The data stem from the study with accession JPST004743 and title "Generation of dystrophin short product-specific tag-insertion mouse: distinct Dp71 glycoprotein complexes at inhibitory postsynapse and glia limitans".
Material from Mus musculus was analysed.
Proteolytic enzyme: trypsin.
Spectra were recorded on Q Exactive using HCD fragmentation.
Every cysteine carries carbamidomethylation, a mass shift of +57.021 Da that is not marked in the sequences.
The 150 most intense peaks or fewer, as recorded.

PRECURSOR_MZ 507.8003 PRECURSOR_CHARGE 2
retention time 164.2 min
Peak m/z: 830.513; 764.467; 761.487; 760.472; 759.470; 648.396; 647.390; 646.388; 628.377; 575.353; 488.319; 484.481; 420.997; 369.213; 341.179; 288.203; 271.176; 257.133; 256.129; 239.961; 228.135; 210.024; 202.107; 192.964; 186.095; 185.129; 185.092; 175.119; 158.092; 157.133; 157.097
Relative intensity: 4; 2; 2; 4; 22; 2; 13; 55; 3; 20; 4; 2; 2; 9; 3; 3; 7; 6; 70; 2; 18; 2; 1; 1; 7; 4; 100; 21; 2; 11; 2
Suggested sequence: [Acetyl]-AAAIASSLIR (high, 99%)
Theoretical neutral mass: 1013.5869 Da | Stretches of unproven order: A1-A2, S7-L8
Assignments: {"157.097": "a2", "157.133": "internal AI-CO", "158.092": "y1-NH3", "175.119": "y1", "185.092": "b2", "185.129": "internal AI", "186.095": "b2 13C", "228.135": "a3", "256.129": "b3", "257.133": "b3 13C", "271.176": "y2-NH3", "288.203": "y2", "369.213": "b4", "488.319": "y4", "575.353": "y5", "628.377": "y6-H2O", "646.388": "y6", "647.390": "y6 13C", "648.396": "y6 13C2", "759.470": "y7", "760.472": "y7 13C", "830.513": "y8"}